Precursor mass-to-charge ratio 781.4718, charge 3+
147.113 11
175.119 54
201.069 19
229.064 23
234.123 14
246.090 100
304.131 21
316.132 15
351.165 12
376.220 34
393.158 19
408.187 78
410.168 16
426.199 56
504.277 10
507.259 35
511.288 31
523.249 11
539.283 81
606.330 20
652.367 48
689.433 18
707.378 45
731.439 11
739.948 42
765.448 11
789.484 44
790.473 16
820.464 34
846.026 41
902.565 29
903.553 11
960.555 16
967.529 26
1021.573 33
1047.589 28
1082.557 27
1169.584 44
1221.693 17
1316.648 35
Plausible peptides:
1) [Gln->pyro-Glu]-QLGSGLLLVTGPLSLNRVPLRR, probability 90%
Mods: cyclisation to pyroglutamate on the N-terminus; Chemical formula: C105H184N32O28; Calculated mass: 2341.3958 Da; Residues whose order the peaks leave open: Q1-G5, T10-R21
Peak labels: 175.12 [y1] | 351.17 [b4-H2O] | 408.19 [b5-H2O] | 426.20 [b5] | 511.29 [a6] | 539.28 [b6] | 652.37 [b7] | 731.44 [y13-NH3²⁺] | 739.95 [y13²⁺] | 765.45 [b8] | 789.48 [y14²⁺] | 846.03 [y15²⁺] | 902.57 [y16²⁺]
Likely co-fragmented peptide: MNFSDFLTVMTQK/2 at m/z 781.37, with 147.11 [y1] | 246.09 [b2] | 376.22 [y3] | 393.16 [b3] | 507.26 [y4] | 606.33 [y5] | 707.38 [y6] | 820.46 [y7] | 967.53 [y8] | 1082.56 [y9] | 1169.58 [y10] | 1316.65 [y11]

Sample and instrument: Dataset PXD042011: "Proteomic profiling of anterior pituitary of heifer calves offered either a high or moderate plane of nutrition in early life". The sample was taken from Bos taurus. Sample conditions: material: anterior pituitary; treatment: high plane of nutrition; time: 21 weeks of age. The sample was digested using trypsin. The measurements used Q Exactive HF as the mass spectrometer and HCD for fragmentation.